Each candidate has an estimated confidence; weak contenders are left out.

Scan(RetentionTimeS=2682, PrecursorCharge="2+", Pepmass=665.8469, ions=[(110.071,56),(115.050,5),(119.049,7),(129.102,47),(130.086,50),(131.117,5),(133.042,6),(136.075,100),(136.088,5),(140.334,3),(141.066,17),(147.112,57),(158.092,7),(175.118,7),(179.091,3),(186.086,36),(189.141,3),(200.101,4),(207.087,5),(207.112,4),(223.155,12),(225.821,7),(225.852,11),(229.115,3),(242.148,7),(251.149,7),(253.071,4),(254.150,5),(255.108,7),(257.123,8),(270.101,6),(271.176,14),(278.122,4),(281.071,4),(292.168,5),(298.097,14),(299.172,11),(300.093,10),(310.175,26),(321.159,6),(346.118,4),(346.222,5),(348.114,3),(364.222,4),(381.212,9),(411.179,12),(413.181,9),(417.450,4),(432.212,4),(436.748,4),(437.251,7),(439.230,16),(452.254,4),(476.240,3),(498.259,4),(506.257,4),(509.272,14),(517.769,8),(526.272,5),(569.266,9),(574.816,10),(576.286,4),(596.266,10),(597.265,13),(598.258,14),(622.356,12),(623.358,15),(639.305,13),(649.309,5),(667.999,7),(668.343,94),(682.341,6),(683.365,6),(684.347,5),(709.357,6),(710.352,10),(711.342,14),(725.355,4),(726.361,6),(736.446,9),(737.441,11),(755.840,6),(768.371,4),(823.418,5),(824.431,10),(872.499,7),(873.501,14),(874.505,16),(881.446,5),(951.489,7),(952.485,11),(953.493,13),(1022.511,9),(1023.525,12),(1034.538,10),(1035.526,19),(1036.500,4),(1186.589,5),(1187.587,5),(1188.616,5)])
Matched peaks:
- y1 +K, 147.112
- y2 +Y, 310.175
- y3 +A, 381.212
- y4 +A, 452.254
- y5 +G, 509.272
- y6 +L, 622.356
- y8 +HI, 872.499
- y8^2, 436.748
- b2 +GG, 115.050
- b3 +A, 186.086
- b4 +L, 299.172
- b6 +C[+57.0215]H, 596.266
- b7 +I, 709.357
- y1-H2O, 129.102
- y1-NH3, 130.086
- y2-H2O, 292.168
- a3, 158.092
- a4, 271.176
- internal-GAA, 200.101
- internal-GAL, 242.148
- internal-LC[+57.0215]H, 411.179
- H immonium, 110.071
- C(cam) immonium, 133.042
- Y immonium, 136.075
Possible sequences:
  GGALC[+57.0215]HILGAAYK, probability 99%
Modified residues: carbamidomethylation on C5
Chemical formula: C59H95N17O16S
Theoretical neutral mass: 1329.6863 Da
Mass error: -5.3 ppm
Share of listed intensity explained: 43%
From protein: SWI/SNF complex subunit SMARCC1 (SMARCC1, Q92922)
Location: 115-127
Species: Homo sapiens
Measured neutral mass: 1329.679 Da

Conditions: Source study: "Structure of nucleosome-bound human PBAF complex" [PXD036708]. This sample is of Homo sapiens origin. Conditions of this sample: strain: Expi293F; material: purified recombinant PBAF complex bound to acetylated nucleosome; treatment: DSS cross-linking with ADP-BeF3. Protease: trypsin. Measured on Q Exactive (HCD).